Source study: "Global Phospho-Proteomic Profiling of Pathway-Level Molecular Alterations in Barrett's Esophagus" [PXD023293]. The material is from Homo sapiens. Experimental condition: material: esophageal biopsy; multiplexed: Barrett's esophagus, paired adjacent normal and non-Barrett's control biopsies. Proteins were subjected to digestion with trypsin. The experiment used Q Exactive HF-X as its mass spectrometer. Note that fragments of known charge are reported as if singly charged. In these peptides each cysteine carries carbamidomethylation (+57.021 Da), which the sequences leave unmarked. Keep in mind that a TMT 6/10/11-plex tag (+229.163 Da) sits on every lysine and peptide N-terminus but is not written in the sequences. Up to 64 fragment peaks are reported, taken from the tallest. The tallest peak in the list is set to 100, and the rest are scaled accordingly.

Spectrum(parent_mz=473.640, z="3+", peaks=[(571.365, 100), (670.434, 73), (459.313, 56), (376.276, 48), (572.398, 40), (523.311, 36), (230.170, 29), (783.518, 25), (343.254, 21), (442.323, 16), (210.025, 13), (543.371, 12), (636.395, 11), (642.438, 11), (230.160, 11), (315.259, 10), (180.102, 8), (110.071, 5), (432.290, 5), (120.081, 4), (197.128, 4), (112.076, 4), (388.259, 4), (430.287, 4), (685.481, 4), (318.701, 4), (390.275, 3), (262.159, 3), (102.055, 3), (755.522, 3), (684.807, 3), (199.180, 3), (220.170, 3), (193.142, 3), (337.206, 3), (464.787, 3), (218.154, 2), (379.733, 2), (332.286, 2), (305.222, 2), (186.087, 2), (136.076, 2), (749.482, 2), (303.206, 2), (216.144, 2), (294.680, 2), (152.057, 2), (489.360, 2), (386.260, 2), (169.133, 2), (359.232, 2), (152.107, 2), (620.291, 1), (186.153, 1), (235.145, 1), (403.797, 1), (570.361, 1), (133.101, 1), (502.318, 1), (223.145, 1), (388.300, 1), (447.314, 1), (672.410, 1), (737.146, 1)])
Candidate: IVEVLLM[Oxidation]K (prob. 99%)
Chemical formula: C60[13C]8H121N11[15N]2O16S
Bond coverage: 7 of 7
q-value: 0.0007
Ions assigned:
* 102.055 = imm. E
* 230.160 = y2-CH4SO++
* 230.170 = intact tag
* 262.159 = y2++
* 315.259 = a1
* 318.701 = y3++
* 343.254 = b1
* 376.276 = y1
* 442.323 = b2
* 459.313 = y2-CH4SO
* 523.311 = y2
* 543.371 = a3
* 571.365 = b3
* 572.398 = y3-CH4SO
* 636.395 = y3
* 642.438 = a4
* 670.434 = b4
* 685.481 = y4-CH4SO
* 749.482 = y4
* 755.522 = a5
* 783.518 = b5